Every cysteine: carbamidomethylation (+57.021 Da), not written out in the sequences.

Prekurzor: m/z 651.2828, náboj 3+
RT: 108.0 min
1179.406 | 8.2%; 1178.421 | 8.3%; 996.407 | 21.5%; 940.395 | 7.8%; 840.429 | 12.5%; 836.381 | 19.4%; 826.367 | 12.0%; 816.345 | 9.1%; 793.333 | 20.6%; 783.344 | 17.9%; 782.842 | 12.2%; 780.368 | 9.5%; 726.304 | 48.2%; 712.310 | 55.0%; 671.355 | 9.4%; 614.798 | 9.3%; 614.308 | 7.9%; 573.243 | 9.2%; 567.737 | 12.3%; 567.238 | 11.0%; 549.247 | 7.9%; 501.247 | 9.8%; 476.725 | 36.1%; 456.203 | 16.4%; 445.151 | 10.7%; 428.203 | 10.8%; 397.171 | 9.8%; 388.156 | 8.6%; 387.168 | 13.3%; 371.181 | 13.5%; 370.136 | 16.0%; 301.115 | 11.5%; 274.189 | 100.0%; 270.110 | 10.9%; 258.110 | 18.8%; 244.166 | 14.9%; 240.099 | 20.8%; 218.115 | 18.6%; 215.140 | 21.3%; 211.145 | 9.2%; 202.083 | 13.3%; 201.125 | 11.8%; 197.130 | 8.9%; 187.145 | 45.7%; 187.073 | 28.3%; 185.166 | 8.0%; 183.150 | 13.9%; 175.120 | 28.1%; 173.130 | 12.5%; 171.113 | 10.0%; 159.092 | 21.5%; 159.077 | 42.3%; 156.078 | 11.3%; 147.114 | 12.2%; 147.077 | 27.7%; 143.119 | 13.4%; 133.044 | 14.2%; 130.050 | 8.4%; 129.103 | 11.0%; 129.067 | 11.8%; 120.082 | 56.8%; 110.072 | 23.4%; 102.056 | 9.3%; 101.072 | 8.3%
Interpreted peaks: y1 +R at 175.120 | y2 +V at 274.189 | y4 +CD at 549.247 | y6 +WT at 836.381 | y7 +C at 996.407 | y8²⁺ +H at 567.238 | y12²⁺ at 726.304 | y13²⁺ +L at 782.842 | y14²⁺ +S at 826.367 | b2 +N(deam)A at 187.073 | b3 +N at 301.115 | b4-H2O at 370.136 | a2 at 159.077 | immonium H at 110.072 | immonium F at 120.082 | immonium C(cam) at 133.044 | immonium W at 159.092 | y8²⁺+i at 567.737 | y13²⁺+i at 783.344
Hits:
- N(deam)ANSLGGGFHCWTCDVR: secure
Modifications: deamidation on N1
Chemical formula: C81H118N26O27S2
Matched intensity: 44%
Bonds covered: 10 of 16
Protein match: Glycine amidinotransferase, mitochondrial (GATM, P50440)
Residues: 397-413
Species: Homo sapiens

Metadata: Organism: Homo sapiens. The peptides come from proteins digested with trypsin. Acquired with HCD fragmentation.